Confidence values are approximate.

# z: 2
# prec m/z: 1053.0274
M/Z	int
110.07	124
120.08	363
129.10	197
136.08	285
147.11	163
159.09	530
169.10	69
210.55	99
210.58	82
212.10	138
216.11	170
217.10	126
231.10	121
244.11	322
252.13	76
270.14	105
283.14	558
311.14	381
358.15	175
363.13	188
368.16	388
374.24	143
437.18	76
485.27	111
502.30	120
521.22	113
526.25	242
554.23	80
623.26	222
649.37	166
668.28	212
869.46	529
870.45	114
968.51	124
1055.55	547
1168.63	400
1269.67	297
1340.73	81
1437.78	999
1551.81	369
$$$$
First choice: FYGWNPATLSVGYFQNIK
Conf.: 99%
Modifications: none
Elemental formula: C102H141N23O26
Calculated monoisotopic mass: 2104.0418 Da
Explained intensity: 88%
Backbone bonds with an ion: 14 of 17
Source protein: Octanoyltransferase LipM (lipM, P54511)
Location: 41-58
Protein's organism: Bacillus subtilis
Precursor neutral mass: 2104.040 Da
Peak labels: F immonium (120.08), y1-H2O (129.10), Y immonium (136.08), y1 (147.11), W immonium (159.09), int. PA (169.10), int. NP (212.10), int. GW-CO (216.11), int. GW (244.11), int. PAT-H2O (252.13), int. PAT (270.14), a2 (283.14), b2 (311.14), int. GWN (358.15), b3 (368.16), y3 (374.24), y4-NH3 (485.27), y4 (502.30), int. YGWN (521.22), a4 (526.25), b4 (554.23), y5 (649.37), b5 (668.28), y7 (869.46), y8 (968.51), y9 (1055.55), y10 (1168.63), y11 (1269.67), y12 (1340.73), y13 (1437.78), y14 (1551.81)

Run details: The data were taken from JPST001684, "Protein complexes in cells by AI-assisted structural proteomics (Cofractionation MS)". The sample was prepared from Bacillus subtilis subsp. subtilis str. 168. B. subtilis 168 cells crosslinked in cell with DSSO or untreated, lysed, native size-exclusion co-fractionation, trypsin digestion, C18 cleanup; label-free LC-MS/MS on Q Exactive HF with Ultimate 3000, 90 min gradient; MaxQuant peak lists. Sample conditions: strain: 168. Proteins were cut into peptides with trypsin.